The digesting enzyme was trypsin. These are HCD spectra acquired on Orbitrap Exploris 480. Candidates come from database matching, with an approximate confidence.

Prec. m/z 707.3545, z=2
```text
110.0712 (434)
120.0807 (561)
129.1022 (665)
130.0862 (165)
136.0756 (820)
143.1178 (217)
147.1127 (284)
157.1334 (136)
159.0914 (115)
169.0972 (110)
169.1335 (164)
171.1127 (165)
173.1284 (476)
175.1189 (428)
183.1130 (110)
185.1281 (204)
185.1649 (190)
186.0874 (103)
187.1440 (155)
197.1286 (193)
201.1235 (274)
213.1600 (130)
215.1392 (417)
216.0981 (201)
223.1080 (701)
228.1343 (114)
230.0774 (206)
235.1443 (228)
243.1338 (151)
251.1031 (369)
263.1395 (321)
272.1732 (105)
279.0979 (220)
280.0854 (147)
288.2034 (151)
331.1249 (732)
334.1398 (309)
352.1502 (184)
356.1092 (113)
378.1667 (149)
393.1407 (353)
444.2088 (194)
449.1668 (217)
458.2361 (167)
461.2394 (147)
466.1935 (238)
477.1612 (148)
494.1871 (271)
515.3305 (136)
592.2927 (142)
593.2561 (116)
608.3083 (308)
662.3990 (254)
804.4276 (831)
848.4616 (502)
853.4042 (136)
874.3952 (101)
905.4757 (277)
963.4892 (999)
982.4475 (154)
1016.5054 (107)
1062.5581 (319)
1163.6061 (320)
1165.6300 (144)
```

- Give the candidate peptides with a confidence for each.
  {"SYTVDGEFAGLVR": "99%"}

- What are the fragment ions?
  175.1189 → y1
515.3305 → y5
662.3990 → y6
848.4616 → y8
963.4892 → y9
1062.5581 → y10
1163.6061 → y11
251.1031 → b2
352.1502 → b3
334.1398 → b3-H2O
223.1080 → a2
449.1668 → int DGEF
120.0807 → F immonium
136.0756 → Y immonium

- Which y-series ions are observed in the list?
  y1, y5, y6, y8, y9, y10 and y11.